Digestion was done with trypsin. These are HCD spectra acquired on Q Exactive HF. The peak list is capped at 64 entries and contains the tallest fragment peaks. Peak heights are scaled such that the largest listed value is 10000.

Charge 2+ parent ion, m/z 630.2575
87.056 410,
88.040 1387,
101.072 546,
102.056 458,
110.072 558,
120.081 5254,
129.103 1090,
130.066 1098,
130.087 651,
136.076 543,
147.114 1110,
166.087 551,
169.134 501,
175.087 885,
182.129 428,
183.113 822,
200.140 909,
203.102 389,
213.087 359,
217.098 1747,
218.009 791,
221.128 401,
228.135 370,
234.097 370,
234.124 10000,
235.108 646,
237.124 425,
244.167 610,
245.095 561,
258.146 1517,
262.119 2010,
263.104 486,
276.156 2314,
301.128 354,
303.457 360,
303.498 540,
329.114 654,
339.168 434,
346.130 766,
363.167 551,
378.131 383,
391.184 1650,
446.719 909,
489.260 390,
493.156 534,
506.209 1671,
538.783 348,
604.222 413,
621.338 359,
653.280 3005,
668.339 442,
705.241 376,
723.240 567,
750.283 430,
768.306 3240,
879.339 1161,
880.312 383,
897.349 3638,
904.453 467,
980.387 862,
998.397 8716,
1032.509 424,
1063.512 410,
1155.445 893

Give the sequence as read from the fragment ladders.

The uncharged mass of the precursor at m/z 630.2575 (2+) is 1258.500 Da.

The y ladder begins at 19.018 (water plus a proton) and is read from the C-terminus:
y1 147.114: +128.096 = K
y2 276.156: +129.042 = E
y3 391.184: +115.028 = D
y4 506.209: +115.025 = D
y5 653.280: +147.071 = F
y6 768.306: +115.026 = D
y7 897.349: +129.043 = E
y8 998.397: +101.048 = T
The last y ion falls 261.11 short of MH+, which corresponds to a gap that could be F + N

b ladder from the N-terminus, baseline proton = 1.007:
b2 262.119: +261.112 = a gap that could be F + N
b3 363.167: +101.048 = T

Partial sequence: [gap 261.112]TEDFDDEK.

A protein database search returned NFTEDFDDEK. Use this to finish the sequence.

The gap of 261.112 is NF, calculated 261.111.
Calculated mass 1258.499 Da; observed 1258.500 Da.

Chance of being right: 99%
Peak labels: 87.056 a1, 88.040 imm(D), 102.056 imm(E), 120.081 imm(F), 129.103 y1-H2O, 130.087 y1-NH3, 147.114 y1, 234.124 a2, 235.108 internal DF-CO, 245.095 b2-NH3, 258.146 y2-H2O, 262.119 b2, 263.104 internal DF, 276.156 y2, 363.167 b3, 378.131 internal DFD, 391.184 y3, 493.156 internal DFDD, 506.209 y4, 653.280 y5, 768.306 y6, 879.339 y7-H2O, 897.349 y7, 980.387 y8-H2O, 998.397 y8